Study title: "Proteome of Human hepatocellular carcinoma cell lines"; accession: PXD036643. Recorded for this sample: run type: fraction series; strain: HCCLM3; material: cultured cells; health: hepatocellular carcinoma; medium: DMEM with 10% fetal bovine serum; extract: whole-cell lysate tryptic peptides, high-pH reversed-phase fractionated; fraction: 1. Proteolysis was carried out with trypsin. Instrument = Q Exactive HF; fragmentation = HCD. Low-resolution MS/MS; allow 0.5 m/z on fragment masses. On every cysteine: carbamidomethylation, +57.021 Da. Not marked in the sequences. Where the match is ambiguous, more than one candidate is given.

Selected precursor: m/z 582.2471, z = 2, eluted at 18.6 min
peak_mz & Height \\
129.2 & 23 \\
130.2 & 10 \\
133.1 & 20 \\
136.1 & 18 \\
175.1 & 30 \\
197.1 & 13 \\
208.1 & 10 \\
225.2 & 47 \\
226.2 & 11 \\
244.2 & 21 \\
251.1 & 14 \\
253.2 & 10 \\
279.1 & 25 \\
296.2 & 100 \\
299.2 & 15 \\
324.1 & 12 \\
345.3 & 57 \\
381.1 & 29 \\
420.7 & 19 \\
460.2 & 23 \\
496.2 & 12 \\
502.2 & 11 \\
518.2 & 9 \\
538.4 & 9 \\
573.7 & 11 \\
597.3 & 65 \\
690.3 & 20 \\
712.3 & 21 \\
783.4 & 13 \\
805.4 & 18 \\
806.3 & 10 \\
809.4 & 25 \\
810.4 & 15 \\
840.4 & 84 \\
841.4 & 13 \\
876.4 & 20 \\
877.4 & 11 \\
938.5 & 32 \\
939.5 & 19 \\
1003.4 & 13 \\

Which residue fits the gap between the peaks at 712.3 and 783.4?
They sit 71.1 apart, and that matches alanine (A) (residue mass 71.0).

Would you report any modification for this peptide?
No modifications to list.

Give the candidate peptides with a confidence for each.
1) CYGADHDLGR - near certain, 99%

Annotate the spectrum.
296.2 a2; 840.4 y8; 597.3 y5; 345.3 y3; 175.1 y1; 381.1 b3; 460.2 y4; 712.3 y6; 133.1 a1; 420.7 y8²⁺; 136.1 imm Y; 299.2 y5²⁺; 1003.4 y9; 783.4 y7; 841.4 y8 iso1; 324.1 b2; 502.2 y9²⁺